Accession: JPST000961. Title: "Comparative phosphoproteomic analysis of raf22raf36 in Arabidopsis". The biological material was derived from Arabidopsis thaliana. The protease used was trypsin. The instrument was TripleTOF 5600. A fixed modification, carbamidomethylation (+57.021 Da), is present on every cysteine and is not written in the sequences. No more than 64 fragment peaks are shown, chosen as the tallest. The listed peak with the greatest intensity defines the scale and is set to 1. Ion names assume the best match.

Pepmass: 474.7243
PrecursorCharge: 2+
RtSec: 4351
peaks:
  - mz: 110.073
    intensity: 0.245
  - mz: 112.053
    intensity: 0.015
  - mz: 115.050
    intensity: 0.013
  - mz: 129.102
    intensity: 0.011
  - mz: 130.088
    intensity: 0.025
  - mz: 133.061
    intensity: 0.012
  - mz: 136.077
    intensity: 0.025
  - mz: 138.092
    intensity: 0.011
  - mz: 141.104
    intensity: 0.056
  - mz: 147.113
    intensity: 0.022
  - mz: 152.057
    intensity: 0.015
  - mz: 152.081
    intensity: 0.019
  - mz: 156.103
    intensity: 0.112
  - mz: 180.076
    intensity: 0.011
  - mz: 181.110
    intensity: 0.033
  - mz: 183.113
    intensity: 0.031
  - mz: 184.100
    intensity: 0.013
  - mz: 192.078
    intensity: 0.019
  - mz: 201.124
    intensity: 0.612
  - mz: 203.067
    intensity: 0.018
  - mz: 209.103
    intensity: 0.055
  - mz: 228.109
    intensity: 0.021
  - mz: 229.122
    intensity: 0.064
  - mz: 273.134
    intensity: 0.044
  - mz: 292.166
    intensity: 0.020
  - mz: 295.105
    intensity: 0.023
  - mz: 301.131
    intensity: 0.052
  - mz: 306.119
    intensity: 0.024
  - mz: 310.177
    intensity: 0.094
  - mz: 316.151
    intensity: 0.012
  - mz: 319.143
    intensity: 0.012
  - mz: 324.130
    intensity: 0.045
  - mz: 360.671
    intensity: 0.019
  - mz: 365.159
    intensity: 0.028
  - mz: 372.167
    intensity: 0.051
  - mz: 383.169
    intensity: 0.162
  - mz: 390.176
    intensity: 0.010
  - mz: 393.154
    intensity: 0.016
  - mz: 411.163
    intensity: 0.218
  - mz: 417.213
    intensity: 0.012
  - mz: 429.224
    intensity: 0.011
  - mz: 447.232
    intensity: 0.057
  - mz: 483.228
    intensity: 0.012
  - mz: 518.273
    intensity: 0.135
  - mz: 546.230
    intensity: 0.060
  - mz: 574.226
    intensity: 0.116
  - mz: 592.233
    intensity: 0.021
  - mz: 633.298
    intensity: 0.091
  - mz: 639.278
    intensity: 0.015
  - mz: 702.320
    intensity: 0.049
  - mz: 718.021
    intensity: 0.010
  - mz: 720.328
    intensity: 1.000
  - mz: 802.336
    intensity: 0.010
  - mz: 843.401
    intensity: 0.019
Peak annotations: 110.073 imm(H), 129.102 y(1)-H2O, 130.088 y(1)-NH3, 136.077 imm(Y), 147.113 y(1), 181.110 int(AH-CO), 201.124 a(2), 203.067 int(SD), 209.103 int(AH), 229.122 b(2), 273.134 int(HY-CO), 292.166 y(2)-H2O, 301.131 int(HY), 310.177 y(2), 316.151 b(3), 324.130 int(DAH), 360.671 y(6) 2+, 372.167 int(AHY), 411.163 int(SDAH), 417.213 y(7) 2+, 429.224 y(3)-H2O, 447.232 y(3), 518.273 y(4), 633.298 y(5), 639.278 b(6), 702.320 y(6)-H2O, 720.328 y(6), 802.336 b(7)
First choice: DISDAHYK
Estimated probability: 0.99
Lower-ranked matches: none in contention
PTMs: none
Formula: C41H61N11O15
Theoretical neutral mass: 947.4349 Da
Precursor error: -0.9 ppm
Neutral mass: 947.434 Da